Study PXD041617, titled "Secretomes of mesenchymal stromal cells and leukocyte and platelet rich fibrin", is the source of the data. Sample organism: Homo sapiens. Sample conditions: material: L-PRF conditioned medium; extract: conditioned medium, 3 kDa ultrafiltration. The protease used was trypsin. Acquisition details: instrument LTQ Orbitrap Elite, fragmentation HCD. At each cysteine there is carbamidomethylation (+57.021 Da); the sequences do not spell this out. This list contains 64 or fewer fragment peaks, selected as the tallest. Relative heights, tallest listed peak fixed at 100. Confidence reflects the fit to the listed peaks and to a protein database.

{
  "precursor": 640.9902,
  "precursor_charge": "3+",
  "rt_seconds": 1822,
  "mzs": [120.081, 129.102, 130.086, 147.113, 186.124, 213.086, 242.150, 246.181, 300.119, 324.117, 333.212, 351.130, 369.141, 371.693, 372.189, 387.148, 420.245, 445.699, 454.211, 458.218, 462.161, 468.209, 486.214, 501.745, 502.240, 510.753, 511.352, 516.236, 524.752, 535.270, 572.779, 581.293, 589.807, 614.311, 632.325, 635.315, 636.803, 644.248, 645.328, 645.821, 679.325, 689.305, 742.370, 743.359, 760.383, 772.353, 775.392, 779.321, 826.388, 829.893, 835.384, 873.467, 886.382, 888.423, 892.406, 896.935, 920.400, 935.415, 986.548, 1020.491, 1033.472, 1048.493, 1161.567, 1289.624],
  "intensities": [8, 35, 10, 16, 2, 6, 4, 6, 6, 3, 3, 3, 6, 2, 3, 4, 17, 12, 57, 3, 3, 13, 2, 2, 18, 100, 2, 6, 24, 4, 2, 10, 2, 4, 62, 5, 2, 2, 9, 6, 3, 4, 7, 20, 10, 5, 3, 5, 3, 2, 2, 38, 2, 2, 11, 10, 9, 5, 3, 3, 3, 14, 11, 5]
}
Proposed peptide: unidentified